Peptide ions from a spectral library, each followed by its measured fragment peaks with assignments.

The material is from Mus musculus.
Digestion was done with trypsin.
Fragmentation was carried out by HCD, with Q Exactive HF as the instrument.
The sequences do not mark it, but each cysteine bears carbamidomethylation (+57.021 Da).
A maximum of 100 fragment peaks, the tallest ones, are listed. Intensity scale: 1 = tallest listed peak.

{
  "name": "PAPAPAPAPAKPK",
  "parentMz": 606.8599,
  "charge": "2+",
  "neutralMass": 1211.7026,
  "ms2": [[120.081,0.04],[129.102,0.20,"y1-H2O"],[130.087,0.04,"y1-NH3"],[133.044,0.03],[136.076,0.06],[141.102,0.59,"a2"],[142.107,0.02,"a2 13C"],[147.112,0.08,"y1"],[152.071,0.03],[156.077,0.02],[158.093,0.05],[169.082,0.03],[169.097,1.00,"b2"],[173.129,0.04],[175.118,0.21],[195.113,0.02],[200.103,0.03],[201.124,0.03],[213.088,0.03],[215.906,0.07],[215.932,0.04],[218.150,0.04],[221.085,0.03],[222.122,0.05],[225.044,0.05],[226.154,0.05,"y2-H2O"],[233.166,0.04],[239.094,0.06],[240.134,0.12,"internal APA"],[244.165,0.33,"y2"],[245.126,0.08],[246.134,0.05],[257.160,0.03],[261.160,0.03],[262.152,0.05],[266.149,0.25,"b3"],[288.204,0.03],[297.190,0.21,"internal PAK"],[299.064,0.03],[301.653,0.04],[309.191,0.15,"a4"],[325.684,0.03],[328.200,0.04],[329.181,0.06],[337.186,0.51,"b4"],[344.194,0.05],[346.207,0.07,"y7-NH3++"],[354.722,0.41,"y7++"],[358.663,0.18],[359.714,0.09],[370.663,0.08],[389.217,0.10],[390.240,0.04,"y8++"],[392.206,0.03],[418.279,0.03],[438.767,0.50,"y9++"],[450.199,0.05],[460.260,0.04],[465.281,0.14,"internal PAPAK"],[471.209,0.05],[474.288,0.10,"y10++"],[478.707,0.03],[479.713,0.12],[480.221,0.04],[484.706,0.31],[493.278,0.04],[493.711,0.47],[505.275,0.10,"b6"],[515.262,0.04],[518.741,0.03],[522.812,0.19,"y11++"],[527.251,0.14],[536.255,0.62],[540.349,0.21,"y5"],[541.252,0.24],[542.268,0.11],[543.280,0.06],[550.253,0.68],[558.335,0.05,"y12++"],[581.340,0.04],[588.340,0.04],[589.328,0.05],[592.797,0.14],[597.789,0.05],[633.373,0.11],[673.372,0.03],[708.438,0.48,"y7"],[716.322,0.08],[779.485,0.05],[801.467,0.04],[876.527,0.57,"y9"],[947.571,0.08,"y10"],[958.421,0.03],[968.407,0.21],[969.393,0.08],[986.410,0.09],[1044.614,0.15,"y11"],[1055.514,0.03],[1071.506,0.28],[1099.500,0.23]]
}
How sure: 99%

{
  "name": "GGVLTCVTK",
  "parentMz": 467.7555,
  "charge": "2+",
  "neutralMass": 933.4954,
  "ms2": [[120.081,0.25],[127.050,0.05],[127.087,0.06],[129.102,0.44,"y1-H2O"],[130.086,0.20,"y1-NH3"],[131.081,0.09],[133.043,0.09,"immonium C(cam)"],[136.075,0.14],[141.065,0.04],[141.102,0.08],[143.118,0.04],[147.100,0.03],[147.113,0.32,"y1"],[156.077,0.10],[157.096,0.04,"internal GV"],[158.092,0.06],[159.076,0.08],[159.113,0.03],[169.097,0.19],[171.076,0.04],[171.114,0.03],[173.071,0.06],[173.128,0.10,"internal VT-CO"],[175.118,0.31],[183.112,0.04,"internal VT-H2O"],[185.164,0.20,"internal VL-CO"],[186.123,0.37,"a3"],[187.144,0.06],[191.081,0.06],[197.128,0.04],[199.107,0.04],[201.123,0.10,"internal VT"],[211.143,0.03],[213.160,0.08,"internal VL"],[214.118,0.72,"b3"],[215.141,0.07],[226.118,0.03],[226.154,0.03],[227.100,0.03],[230.149,0.08,"y2-H2O"],[232.111,0.06,"internal CV-CO"],[244.166,0.09],[247.110,0.08],[248.160,0.35,"y2"],[251.102,0.06],[255.112,0.06],[260.106,0.05,"internal CV"],[260.196,0.03],[262.085,0.19,"internal TC"],[270.144,0.12],[274.186,0.03],[280.134,0.03],[281.138,0.04],[282.181,0.04],[284.162,0.03],[299.206,0.07,"a4"],[301.645,0.06],[327.201,0.05,"b4"],[343.144,0.03,"internal TCV-H2O"],[345.223,0.14],[347.227,0.14,"y3"],[352.194,0.07,"y6-H2O++"],[355.234,0.03],[357.158,0.11,"internal LTC-H2O"],[359.201,0.05],[361.153,0.14,"internal TCV"],[361.199,0.06,"y6++"],[371.187,0.04],[371.679,0.06],[375.170,0.12,"internal LTC"],[383.227,0.08],[394.698,0.04],[401.730,0.07,"y7-H2O++"],[442.240,0.04],[444.190,0.03],[456.225,0.03],[459.269,0.13],[460.253,0.19],[462.198,0.06,"internal TCVT"],[474.234,0.05,"internal VLTC"],[488.249,0.03],[507.259,0.29,"y4"],[509.288,0.05],[521.219,0.06],[557.272,0.03],[558.338,0.09],[559.325,0.10],[590.292,0.04,"y5-H2O"],[608.305,1.00,"y5"],[618.291,0.04],[634.301,0.06],[649.310,0.03],[703.381,0.17,"y6-H2O"],[704.375,0.05],[721.391,0.91,"y6"],[733.375,0.03],[758.390,0.04],[759.377,0.04],[807.415,0.04],[820.418,0.07]]
}
How sure: 99%

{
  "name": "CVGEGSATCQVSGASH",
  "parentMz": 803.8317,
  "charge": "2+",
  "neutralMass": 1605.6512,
  "ms2": [[126.055,0.03],[127.039,0.03],[129.102,0.09],[133.043,0.14,"a1"],[133.061,0.03],[136.075,0.03],[138.055,0.07],[141.102,0.08],[143.118,0.03],[145.049,0.03],[147.101,0.07],[147.112,0.06],[156.077,0.24,"y1"],[156.090,0.03],[168.065,0.04],[169.097,0.09],[173.092,0.04,"internal AT"],[175.119,0.27],[183.063,0.03],[185.164,0.09],[187.071,0.08,"internal GE"],[187.088,0.04],[200.102,0.10],[204.086,0.06],[213.086,0.03],[213.160,0.07],[215.071,0.22],[216.097,0.03,"internal GSA"],[225.097,0.06,"y2-H2O"],[226.119,0.06],[230.113,0.29],[232.072,0.03],[232.111,1.00,"a2"],[239.113,0.04],[241.154,0.05],[242.150,0.06],[243.108,0.13,"y2"],[244.092,0.05,"internal GEG"],[244.164,0.04],[258.144,0.05],[260.105,0.33,"b2"],[270.145,0.04],[275.171,0.07],[286.140,0.05,"internal VGE"],[290.145,0.03],[300.155,0.03],[301.656,0.09],[303.178,0.04],[314.140,0.04,"y3"],[317.127,0.20,"b3"],[345.138,0.16,"internal EGSA"],[357.249,0.04],[371.168,0.08,"y4"],[376.149,0.53],[376.198,0.04],[386.199,0.05],[396.224,0.03],[400.287,0.05],[415.238,0.03],[418.175,0.04,"a4"],[428.163,0.03,"b4-H2O"],[446.168,0.05,"b4"],[454.192,0.03],[458.198,0.28,"y5"],[473.206,0.03],[491.207,0.03],[508.242,0.03],[544.240,0.03],[557.267,0.11,"y6"],[586.305,0.03],[588.224,0.03],[605.255,0.36],[648.264,0.03],[658.318,0.03],[668.305,0.04,"y7-NH3"],[685.330,0.04,"y7"],[691.361,0.03],[694.736,0.03],[695.246,0.03],[706.299,0.03],[715.724,0.04],[730.741,0.04],[739.268,0.03],[757.784,0.05],[775.334,0.03],[777.878,0.03],[785.302,0.03],[785.779,0.04],[786.421,0.05],[794.313,0.04],[795.333,0.06,"p-NH3++"],[845.354,0.06,"y8"],[885.357,0.04],[946.404,0.12,"y9"],[1017.436,0.09,"y10"],[1104.480,0.05,"y11"],[1161.483,0.19,"y12"],[1329.522,0.04],[1347.564,0.20,"y14"],[1373.500,0.03]]
}
How sure: 99%

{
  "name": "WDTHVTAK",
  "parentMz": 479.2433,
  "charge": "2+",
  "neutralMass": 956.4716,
  "ms2": [[120.081,0.09],[129.065,0.03],[129.102,0.53,"y1-H2O"],[130.065,0.25],[130.086,0.49,"y1-NH3"],[132.080,0.27],[133.043,0.02],[136.075,0.08],[141.065,0.02],[143.117,0.07],[147.112,0.47,"y1"],[156.076,0.13],[158.059,0.02],[158.092,0.03],[159.077,0.05],[159.091,1.00,"immonium W"],[159.114,0.02],[170.059,0.16],[171.112,0.06],[173.091,0.02,"internal TA"],[173.128,0.02],[175.119,0.15],[183.112,0.02],[185.164,0.04],[187.070,0.06],[187.087,0.02],[195.087,0.03],[197.127,0.03],[199.180,0.08],[200.139,0.05,"y2-H2O"],[201.122,0.06,"y2-NH3"],[202.086,0.08],[209.139,0.03,"internal HV-CO"],[213.099,0.05],[214.096,0.04],[215.138,0.05],[215.825,0.12],[217.081,0.02,"internal DT"],[218.149,0.15,"y2"],[225.098,0.02],[237.135,0.05,"internal HV"],[239.113,0.11,"internal TH"],[246.154,0.11],[254.150,0.04],[274.117,0.02,"a2"],[278.165,0.02,"y5++"],[285.086,0.19],[295.151,0.03],[300.156,0.03],[301.642,0.03],[301.678,0.02],[302.112,0.07,"b2"],[319.196,0.20,"y3"],[323.144,0.02],[324.130,0.03],[328.688,0.11,"y6++"],[336.128,0.03,"internal DTH-H2O"],[338.182,0.11,"internal THV"],[345.211,0.07],[353.149,0.03],[354.139,0.14,"internal DTH"],[386.201,0.05,"y7++"],[418.265,0.16,"y4"],[439.227,0.03,"internal THVT"],[440.224,0.03],[451.238,0.04],[453.208,0.09,"internal DTHV"],[456.237,0.02],[461.725,0.07],[470.236,0.02,"p-H2O++"],[470.728,0.51,"p-NH3++"],[489.241,0.02],[492.255,0.04],[495.198,0.09],[510.261,0.03],[523.192,0.23],[536.243,0.03],[540.220,0.03,"b4"],[554.251,0.07],[555.325,0.08,"y5"],[560.302,0.05],[594.265,0.09],[607.281,0.05],[611.281,0.02],[622.260,0.20],[638.367,0.02],[639.286,0.03,"b5"],[656.372,0.19,"y6"],[659.364,0.04],[679.279,0.06],[702.297,0.03],[705.296,0.11],[723.308,0.14],[750.316,0.02],[753.385,0.04,"y7-H2O"],[771.398,0.23,"y7"],[776.343,0.06],[794.346,0.09],[809.379,0.03],[811.374,0.02,"b7"]]
}
How sure: 99%